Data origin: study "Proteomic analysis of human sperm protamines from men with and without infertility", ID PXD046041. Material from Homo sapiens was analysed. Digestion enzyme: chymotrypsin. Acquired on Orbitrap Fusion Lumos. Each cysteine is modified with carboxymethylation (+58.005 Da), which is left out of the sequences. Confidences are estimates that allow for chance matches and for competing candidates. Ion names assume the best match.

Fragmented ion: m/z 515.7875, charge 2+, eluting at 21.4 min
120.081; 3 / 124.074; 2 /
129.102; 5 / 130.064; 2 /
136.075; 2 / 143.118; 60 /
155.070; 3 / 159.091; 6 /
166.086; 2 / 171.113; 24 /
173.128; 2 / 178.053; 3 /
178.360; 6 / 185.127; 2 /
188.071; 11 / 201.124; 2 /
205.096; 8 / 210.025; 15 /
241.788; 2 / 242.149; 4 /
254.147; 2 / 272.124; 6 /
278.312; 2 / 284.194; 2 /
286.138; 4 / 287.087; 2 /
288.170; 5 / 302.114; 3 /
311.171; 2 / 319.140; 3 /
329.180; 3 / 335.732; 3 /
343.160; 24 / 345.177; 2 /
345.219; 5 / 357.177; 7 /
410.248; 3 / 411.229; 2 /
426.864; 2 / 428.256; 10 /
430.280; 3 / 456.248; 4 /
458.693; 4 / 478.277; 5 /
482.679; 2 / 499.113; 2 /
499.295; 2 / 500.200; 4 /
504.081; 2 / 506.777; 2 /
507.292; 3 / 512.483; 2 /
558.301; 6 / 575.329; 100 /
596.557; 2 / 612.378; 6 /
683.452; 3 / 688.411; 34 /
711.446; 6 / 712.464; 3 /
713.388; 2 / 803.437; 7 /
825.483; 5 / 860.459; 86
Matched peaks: y(5) = 575.33; y(8) = 860.46; a(2) = 143.12; y(6) = 688.41; b(2) = 171.11; b(4) = 343.16; y(7) = 803.44; y(5)-NH3 = 558.30; internal VGD = 272.12; y(4) = 478.28; y(5)++ = 288.17; b(5) = 456.25; internal GDI = 286.14; immonium F = 120.08; internal PGVR = 410.25; precursor-H2O++ = 506.78; y(1) = 166.09
Plausible peptides:
1) AVGDIPGVRF (0.99)
Monoisotopic mass: 1029.5607 Da
Bonds covered: 6 of 9
Protein match: Small ribosomal subunit protein uS12 (RPS23, P62266)
Residues the ladder does not order: A1-V2, G7-R9